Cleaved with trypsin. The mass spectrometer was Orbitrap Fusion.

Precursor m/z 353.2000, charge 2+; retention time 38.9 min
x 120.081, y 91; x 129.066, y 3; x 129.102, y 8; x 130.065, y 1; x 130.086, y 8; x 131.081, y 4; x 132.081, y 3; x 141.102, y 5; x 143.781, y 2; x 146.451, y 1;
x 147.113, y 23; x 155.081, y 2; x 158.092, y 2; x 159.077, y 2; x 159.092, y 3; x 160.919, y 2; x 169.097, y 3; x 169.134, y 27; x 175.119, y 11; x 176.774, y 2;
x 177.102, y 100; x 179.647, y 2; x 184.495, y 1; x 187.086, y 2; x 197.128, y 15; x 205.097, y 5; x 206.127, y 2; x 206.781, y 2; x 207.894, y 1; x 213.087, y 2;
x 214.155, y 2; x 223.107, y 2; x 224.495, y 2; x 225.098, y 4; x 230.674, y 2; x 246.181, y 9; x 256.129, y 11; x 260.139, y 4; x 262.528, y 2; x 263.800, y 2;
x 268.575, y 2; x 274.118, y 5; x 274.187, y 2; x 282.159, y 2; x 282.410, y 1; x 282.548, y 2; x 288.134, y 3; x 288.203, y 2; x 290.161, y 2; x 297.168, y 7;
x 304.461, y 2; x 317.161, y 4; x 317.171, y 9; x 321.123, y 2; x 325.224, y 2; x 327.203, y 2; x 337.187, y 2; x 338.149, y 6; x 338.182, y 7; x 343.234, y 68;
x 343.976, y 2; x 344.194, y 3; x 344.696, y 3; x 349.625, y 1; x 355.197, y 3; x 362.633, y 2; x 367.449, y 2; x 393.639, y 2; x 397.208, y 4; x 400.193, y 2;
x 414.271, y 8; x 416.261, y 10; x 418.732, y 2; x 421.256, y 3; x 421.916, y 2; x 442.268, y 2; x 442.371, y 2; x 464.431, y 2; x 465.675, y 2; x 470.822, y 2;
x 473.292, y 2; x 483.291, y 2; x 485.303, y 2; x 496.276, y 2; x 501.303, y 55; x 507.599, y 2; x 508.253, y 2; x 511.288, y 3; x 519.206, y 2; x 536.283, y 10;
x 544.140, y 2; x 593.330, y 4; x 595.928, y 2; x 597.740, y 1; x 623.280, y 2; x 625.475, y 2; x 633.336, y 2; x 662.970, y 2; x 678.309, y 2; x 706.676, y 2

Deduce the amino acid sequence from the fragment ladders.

The neutral mass calculated from the precursor m/z 353.2000 and charge 2+ is 704.385 Da.

Reading the y ions from the C-terminus, with water plus a proton (19.018) as the start:
y1 147.113: +128.095 = K
y2 246.181: +99.068 = V
y3 343.234: +97.053 = P
y4 414.271: +71.037 = A
y5 501.303: +87.032 = S
MH+ - last y ion: 204.09 = a gap that fits F + G (order open)

Putting the steps together: [204.09 Da]SAPVK. This is not a full sequence.

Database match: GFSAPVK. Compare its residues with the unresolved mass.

204.09 = GF (calculated 204.090)
Its calculated mass is 704.386 Da, and the precursor gives 704.385.

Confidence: 0.99
What each peak is:
- 120.081: immonium F
- 129.102: y1-H2O+
- 130.086: y1-NH3+
- 131.081: internal-SA-CO
- 141.102: internal-AP-CO
- 147.113: y1+
- 159.077: internal-SA
- 169.097: internal-AP
- 169.134: internal-PV-CO
- 177.102: a2+
- 187.086: b2-H2O+
- 197.128: internal-PV
- 205.097: b2+
- 246.181: y2+
- 256.129: internal-SAP
- 274.118: b3-H2O+
- 325.224: y3-H2O+
- 343.234: y3+
- 344.194: p-H2O++
- 355.197: internal-SAPV
- 414.271: y4+
- 483.291: y5-H2O+
- 501.303: y5+